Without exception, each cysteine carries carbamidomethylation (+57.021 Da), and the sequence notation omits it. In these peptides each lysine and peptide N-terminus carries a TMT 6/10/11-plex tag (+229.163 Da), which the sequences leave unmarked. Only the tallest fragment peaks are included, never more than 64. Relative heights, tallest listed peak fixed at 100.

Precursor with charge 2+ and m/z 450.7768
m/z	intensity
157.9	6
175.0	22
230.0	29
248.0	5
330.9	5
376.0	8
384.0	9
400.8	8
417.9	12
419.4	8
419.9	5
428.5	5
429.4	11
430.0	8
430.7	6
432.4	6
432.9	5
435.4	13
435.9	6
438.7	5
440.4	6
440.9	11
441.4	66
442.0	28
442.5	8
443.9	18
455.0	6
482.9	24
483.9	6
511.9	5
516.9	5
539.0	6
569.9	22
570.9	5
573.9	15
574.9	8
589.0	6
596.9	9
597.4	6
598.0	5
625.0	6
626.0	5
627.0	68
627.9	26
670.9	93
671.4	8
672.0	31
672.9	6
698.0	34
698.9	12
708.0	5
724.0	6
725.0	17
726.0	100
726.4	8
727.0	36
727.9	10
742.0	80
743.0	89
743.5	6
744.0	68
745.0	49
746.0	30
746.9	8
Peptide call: PGVSGVR
Assignment confidence: 98%
Modified residues: only the fixed ones
Chemical formula: C36[13C]4H70N11[15N]O11
Calculated monoisotopic mass: 899.5392 Da
Precursor error: -0.1 ppm
Share of listed intensity explained: 32%
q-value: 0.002
Neutral mass: 899.539 Da
Assignments:
mz,ion
175.0,y1
330.9,y3
384.0,b2
400.8,y4-NH3
417.9,y4
441.4,precursor-H2O 2+
455.0,a3
482.9,b3
483.9,b3 iso1
516.9,y5
569.9,b4
570.9,b4 iso1
573.9,y6
627.0,b5
627.9,b5 iso1
726.0,b6

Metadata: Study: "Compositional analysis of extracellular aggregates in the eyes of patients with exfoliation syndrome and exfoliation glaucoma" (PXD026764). Taxonomy: Homo sapiens. Experimental condition: material: lens capsule; fraction: 21% acetonitrile elution step. Peptides were generated by digestion with trypsin. MS/MS on Orbitrap Fusion, fragmentation by CID. Fragment masses are of low resolution, good to about 0.5 m/z.